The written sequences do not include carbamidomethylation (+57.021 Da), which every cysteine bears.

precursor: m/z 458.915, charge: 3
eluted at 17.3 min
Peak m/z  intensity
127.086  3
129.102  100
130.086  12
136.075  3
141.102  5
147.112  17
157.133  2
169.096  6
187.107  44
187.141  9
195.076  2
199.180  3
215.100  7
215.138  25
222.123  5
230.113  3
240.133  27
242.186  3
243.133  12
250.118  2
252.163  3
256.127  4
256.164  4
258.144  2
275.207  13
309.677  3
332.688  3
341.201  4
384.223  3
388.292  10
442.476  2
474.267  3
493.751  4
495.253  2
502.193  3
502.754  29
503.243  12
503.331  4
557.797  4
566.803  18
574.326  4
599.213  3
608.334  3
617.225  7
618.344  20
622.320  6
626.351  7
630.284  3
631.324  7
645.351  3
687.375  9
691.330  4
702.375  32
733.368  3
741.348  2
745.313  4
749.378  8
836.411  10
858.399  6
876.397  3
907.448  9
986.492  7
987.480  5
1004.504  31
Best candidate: LEKPASMDDIKK
Reliability: 99%
PTMs: none
Molecular formula: C59H103N15O20S
Share of listed intensity explained: 69%
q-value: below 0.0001
Neutral mass: 1373.723 Da
Interpreted peaks: 147.112 -> y1, 275.207 -> y2, 388.292 -> y3, 252.163 -> y4++, 618.344 -> y5, 309.677 -> y5++, 749.378 -> y6, 836.411 -> y7, 907.448 -> y8, 1004.504 -> y9, 502.754 -> y9++, 566.803 -> y10++, 631.324 -> y11++, 243.133 -> b2, 626.351 -> b6, 129.102 -> y1-H2O, 130.086 -> y1-NH3, 986.492 -> y9-H2O, 987.480 -> y9-NH3, 493.751 -> y9-H2O++, 557.797 -> y10-H2O++, 622.320 -> y11-H2O++, 608.334 -> b6-H2O, 215.138 -> a2, 141.102 -> PA-CO internal, 169.096 -> PA internal, 240.133 -> EK-H2O internal, 242.186 -> IK internal, 256.127 -> PAS internal, 258.144 -> EK internal, 384.223 -> KPAS internal, 502.193 -> PASMD internal, 617.225 -> PASMDD internal

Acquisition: The sample is from Caenorhabditis elegans. Conditions of this sample: material: embryos; treatment: heat stress (26 °C); extract: GFP-Trap immunoprecipitation. The proteins had been digested by trypsin. MS2 spectra: HCD, acquired on Orbitrap Exploris 480.